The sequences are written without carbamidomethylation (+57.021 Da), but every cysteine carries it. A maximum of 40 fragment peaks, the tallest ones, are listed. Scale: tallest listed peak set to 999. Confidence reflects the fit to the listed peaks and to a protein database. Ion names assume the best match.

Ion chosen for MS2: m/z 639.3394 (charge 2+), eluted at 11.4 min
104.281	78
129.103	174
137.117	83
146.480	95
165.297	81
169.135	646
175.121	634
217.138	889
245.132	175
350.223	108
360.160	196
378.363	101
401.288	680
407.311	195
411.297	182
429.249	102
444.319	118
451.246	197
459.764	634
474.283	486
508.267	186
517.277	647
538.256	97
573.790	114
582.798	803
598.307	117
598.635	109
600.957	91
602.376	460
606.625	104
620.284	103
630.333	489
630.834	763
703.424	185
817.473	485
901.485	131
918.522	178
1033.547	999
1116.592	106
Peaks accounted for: 175.121 y1 +R | 474.283 y4 +GNK | 602.376 y5 +K | 703.424 y6 +T | 817.473 y7 +N | 918.522 y8 +T | 459.764 y8(2+) | 1033.547 y9 +D | 517.277 y9(2+) | 582.798 y10(2+) +M | 245.132 b2 +LM | 360.160 b3 +D | 901.485 y8-NH3 | 451.246 y8-NH3(2+) | 508.267 y9-H2O(2+) | 573.790 y10-H2O(2+) | 217.138 a2 | 630.333 prec-H2O(2+) | 630.834 prec-NH3(2+)
Assignment: LMDTNTKGNKR
Probability: 0.99
Lower-ranked matches: none in contention
Calculated mass: 1276.6558 Da
Backbone bonds with an ion: 8 of 10
From protein: Serine/threonine-protein kinase mTOR (MTOR, P42345)
Position in protein: 2431-2441
Taxon: Homo sapiens
Observed mass: 1276.664 Da
Residues the ladder does not order: G8-K10

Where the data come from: Sample source (organism): Homo sapiens. The sample: extract: whole proteome; method: triplex SILAC (light/medium/heavy), basic reversed-phase fractionation, Q Exactive; silac mix: light DMSO, medium lenalidomide 1 uM, heavy lenalidomide 10 uM; fraction: 18. The digest was prepared with trypsin. Frag. method: HCD.